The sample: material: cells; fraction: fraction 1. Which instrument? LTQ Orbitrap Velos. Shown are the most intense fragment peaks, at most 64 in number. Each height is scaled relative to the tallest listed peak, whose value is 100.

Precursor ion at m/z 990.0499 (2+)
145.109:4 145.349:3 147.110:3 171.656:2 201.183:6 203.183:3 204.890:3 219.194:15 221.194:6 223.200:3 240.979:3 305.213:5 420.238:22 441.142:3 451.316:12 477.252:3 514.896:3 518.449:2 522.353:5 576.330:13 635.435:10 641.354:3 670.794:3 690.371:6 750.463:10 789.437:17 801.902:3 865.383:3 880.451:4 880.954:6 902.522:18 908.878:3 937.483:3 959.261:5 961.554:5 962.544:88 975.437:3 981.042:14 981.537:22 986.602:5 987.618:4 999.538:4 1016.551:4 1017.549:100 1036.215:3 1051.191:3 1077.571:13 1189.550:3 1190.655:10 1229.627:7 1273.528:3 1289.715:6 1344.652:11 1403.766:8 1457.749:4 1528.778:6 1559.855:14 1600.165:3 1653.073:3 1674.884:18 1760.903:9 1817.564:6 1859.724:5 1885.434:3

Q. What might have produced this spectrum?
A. (itraq8)-DGVNVLDPDDLAK(itraq8), 99%

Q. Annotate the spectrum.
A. y1 (451.316), y2 (522.353), y3 (635.435), y4 (750.463), y6 (962.544), y7 (1077.571), y8 (1190.655), y9 (1289.715), y10 (1403.766), y12 (1559.855), b1 (420.238), b3 (576.330), b4 (690.371), b5 (789.437), b6 (902.522), b7 (1017.549), b9 (1229.627), b10 (1344.652), b11 (1457.749), b12 (1528.778), b7-H2O (999.538), prec-H2O(2+) (981.042), prec-NH3(2+) (981.537), tag ion (305.213)

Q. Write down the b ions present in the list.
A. b1, b3, b4, b5, b6, b7, b9, b10, b11 and b12.

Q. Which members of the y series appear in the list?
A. y1, y2, y3, y4, y6, y7, y8, y9, y10 and y12.

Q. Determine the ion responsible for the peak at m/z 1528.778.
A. At m/z 1528.778 the ion is b12, which denotes the first 12 residues (DGVNVLDPDDLA), charge 1+.

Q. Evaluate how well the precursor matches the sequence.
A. The deviation from the calculated m/z of 990.0489 is +1.0 ppm.